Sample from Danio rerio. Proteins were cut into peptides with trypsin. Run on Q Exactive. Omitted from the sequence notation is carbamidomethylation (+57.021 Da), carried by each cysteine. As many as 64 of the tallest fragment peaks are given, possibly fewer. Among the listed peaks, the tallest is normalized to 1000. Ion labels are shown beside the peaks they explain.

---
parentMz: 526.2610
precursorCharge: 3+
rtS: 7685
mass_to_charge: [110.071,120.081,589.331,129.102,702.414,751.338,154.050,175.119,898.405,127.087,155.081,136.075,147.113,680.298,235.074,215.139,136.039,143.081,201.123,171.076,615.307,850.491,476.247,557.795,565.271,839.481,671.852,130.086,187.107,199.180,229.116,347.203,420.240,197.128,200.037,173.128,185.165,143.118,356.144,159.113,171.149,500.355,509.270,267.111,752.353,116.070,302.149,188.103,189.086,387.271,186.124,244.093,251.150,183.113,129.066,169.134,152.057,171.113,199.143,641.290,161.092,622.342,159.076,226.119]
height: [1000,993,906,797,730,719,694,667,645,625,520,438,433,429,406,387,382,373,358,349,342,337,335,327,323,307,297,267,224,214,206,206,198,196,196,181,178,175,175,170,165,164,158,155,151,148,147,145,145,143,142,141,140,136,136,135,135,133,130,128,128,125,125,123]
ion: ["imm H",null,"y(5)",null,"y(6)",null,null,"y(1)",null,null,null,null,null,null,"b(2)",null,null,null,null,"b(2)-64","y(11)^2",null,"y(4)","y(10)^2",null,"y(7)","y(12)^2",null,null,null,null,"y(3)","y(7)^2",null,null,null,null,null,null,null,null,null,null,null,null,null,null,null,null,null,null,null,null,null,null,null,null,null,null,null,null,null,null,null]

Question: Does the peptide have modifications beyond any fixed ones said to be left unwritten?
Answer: Affirmative: oxidation on M2.

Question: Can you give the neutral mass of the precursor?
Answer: Evaluating 3 × (m/z − 1.00728) gives 1575.761 Da.

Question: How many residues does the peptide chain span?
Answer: 14 residues.

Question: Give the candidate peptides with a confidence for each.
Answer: SM(ox)LDSSTHLLETAR
How sure: confident
Also possible: -
Apparently also in the isolation window: GPFADENFR/2 at m/z 526.74, with b(2) 155.08, b(3) 302.15, y(4) 565.27, y(5) 680.30, y(6) 751.34, y(7) 898.41